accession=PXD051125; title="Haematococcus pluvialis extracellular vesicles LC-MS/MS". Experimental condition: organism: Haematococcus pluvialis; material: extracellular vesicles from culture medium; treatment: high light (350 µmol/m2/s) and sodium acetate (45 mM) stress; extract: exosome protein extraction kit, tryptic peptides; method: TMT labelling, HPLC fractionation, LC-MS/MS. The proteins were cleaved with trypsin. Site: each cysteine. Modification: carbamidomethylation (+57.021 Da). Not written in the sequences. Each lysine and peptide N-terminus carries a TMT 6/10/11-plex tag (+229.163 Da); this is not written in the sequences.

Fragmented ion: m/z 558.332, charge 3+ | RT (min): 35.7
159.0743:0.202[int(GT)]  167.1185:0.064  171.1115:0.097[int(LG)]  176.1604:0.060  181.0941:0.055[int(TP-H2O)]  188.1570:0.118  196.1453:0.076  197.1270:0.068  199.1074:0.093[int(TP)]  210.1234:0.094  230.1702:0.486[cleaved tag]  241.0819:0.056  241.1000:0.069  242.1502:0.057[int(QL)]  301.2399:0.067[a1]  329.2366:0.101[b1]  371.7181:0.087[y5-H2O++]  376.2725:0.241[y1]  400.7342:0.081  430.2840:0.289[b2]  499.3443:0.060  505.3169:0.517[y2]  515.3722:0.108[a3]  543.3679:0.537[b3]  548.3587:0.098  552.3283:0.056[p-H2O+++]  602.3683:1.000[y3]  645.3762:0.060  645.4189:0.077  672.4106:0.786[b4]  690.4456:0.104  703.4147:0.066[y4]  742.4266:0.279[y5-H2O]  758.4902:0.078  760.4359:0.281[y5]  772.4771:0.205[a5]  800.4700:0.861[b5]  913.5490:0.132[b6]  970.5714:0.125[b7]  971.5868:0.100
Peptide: VTIEQLGTPEK
Posterior probability: 99%
Lower-ranked matches: none close
Chemical formula: C69[13C]8H131N15[15N]2O23 | Calculated mass: 1671.9813 Da | Intensity explained: 84% | Bonds covered: 10 of 10 | Observed mass: 1671.974 Da